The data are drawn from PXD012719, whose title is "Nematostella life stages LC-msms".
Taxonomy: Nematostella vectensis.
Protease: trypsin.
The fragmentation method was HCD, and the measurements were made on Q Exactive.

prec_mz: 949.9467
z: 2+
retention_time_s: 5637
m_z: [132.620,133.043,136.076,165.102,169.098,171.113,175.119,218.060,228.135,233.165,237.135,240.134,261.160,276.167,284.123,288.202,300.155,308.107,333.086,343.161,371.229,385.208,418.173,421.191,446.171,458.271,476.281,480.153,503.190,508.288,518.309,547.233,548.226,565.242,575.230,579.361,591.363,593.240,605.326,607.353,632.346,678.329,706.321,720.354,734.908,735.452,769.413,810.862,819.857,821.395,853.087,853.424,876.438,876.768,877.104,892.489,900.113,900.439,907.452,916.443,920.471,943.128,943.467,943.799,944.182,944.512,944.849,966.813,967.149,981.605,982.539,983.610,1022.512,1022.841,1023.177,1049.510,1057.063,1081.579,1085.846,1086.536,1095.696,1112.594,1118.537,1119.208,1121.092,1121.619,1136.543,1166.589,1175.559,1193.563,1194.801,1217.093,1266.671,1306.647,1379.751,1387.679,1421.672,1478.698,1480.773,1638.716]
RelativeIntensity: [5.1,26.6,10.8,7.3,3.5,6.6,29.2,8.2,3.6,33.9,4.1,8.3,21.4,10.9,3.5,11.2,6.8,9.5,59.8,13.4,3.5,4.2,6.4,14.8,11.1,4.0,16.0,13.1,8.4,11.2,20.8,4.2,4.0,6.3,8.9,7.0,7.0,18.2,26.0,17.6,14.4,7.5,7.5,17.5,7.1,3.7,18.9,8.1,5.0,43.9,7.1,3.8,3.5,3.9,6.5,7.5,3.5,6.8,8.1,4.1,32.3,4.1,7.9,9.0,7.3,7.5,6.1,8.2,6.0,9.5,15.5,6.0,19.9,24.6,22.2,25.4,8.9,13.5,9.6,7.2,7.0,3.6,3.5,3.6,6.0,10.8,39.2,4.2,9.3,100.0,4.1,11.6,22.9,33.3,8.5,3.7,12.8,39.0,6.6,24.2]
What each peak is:
- y_11, 1193.56
- int(C[Carbamidomethyl]GD), 333.09
- y_7, 821.40
- y_10, 1136.54
- y_14, 1478.70
- a_2, 233.17
- y_12, 1306.65
- y_8, 920.47
- y_1, 175.12
- imm C(cam), 133.04
- y_5, 605.33
- y_9, 1049.51
- y_15, 1638.72
- b_2, 261.16
- b_5, 593.24
- y_6, 720.35
- y_4, 476.28
- b_3, 421.19
- int(GDLG), 343.16
- int(FC[Carbamidomethyl]GD), 480.15
- y_13, 1421.67
- int(C[Carbamidomethyl]GDL), 446.17
- y_2, 276.17
- int(FC[Carbamidomethyl]), 308.11
- y_11-H2O, 1175.56
- b_5-H2O, 575.23
- int(C[Carbamidomethyl]G), 218.06
- y_15-H2O^2+, 810.86
- b_6, 706.32
- a_6, 678.33
- int(LG), 171.11
- a_5, 565.24
- y_4-H2O, 458.27
- y_10-H2O, 1118.54
Best candidate: IFC[Carbamidomethyl]GDLGSEVTDESLTR (secure)
Mods: carbamidomethylation on C3
Calculated mass: 1897.8728 Da
Precursor mass error: +3.2 ppm
Share of listed intensity explained: 58%
Cleavages seen: 14 of 16
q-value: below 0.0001
Source protein: RNA-binding protein 42 (NEMVEDRAFT_v1g108798, A7S8H9)
Protein positions: 29-45